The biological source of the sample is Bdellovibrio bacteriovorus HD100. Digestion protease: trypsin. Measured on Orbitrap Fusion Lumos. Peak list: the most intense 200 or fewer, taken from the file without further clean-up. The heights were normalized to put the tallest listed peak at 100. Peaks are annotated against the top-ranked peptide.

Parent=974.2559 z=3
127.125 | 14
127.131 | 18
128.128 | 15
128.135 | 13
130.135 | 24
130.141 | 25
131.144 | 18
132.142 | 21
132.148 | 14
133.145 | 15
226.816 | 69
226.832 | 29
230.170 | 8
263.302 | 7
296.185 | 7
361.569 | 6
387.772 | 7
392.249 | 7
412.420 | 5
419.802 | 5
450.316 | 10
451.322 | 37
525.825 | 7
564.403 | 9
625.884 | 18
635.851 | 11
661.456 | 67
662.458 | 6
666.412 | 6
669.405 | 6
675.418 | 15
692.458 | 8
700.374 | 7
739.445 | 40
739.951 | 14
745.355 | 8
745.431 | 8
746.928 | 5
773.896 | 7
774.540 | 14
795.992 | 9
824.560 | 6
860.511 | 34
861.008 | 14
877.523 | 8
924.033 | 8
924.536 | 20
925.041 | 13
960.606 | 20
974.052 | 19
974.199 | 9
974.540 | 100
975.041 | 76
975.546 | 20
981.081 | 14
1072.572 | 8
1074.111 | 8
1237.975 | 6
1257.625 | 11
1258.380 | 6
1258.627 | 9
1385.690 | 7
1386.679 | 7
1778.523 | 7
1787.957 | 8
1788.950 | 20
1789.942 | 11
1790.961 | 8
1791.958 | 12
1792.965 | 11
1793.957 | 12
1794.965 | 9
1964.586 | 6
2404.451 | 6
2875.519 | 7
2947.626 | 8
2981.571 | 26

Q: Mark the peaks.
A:
mz,ion
451.322,y1+ +K(+304.21)
564.403,y2+ +I
661.456,y3+ +P
774.540,y4+ +L
387.772,y4++
960.606,y6+ +GE
392.249,b1+ +(+304.21)-S
525.825,b4++ +K(+304.21)PE
625.884,b6++ +LS
675.418,b7++ +V
739.445,b8++ +Q
795.992,b9++ +L
860.511,b10++ +E
924.536,b11++ +Q
981.081,b12++ +L
1074.111,b14++ +GE
666.412,b7-H2O++
127.125,tag reporter
127.131,tag reporter
128.128,tag reporter
128.135,tag reporter
130.135,tag reporter
130.141,tag reporter
131.144,tag reporter
132.142,tag reporter
132.148,tag reporter
133.145,tag reporter
662.458,y3+ M+1
739.951,b8++ M+1
861.008,b10++ M+1
925.041,b11++ M+1

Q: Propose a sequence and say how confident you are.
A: (+304.21)-SK(+304.21)PELSVQLEQLGELPIK(+304.21) - very strong, 99%

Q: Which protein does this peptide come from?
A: UDP-N-acetylmuramoylalanine--D-glutamate ligase (murD, Q6MIF8), residues 43 to 60.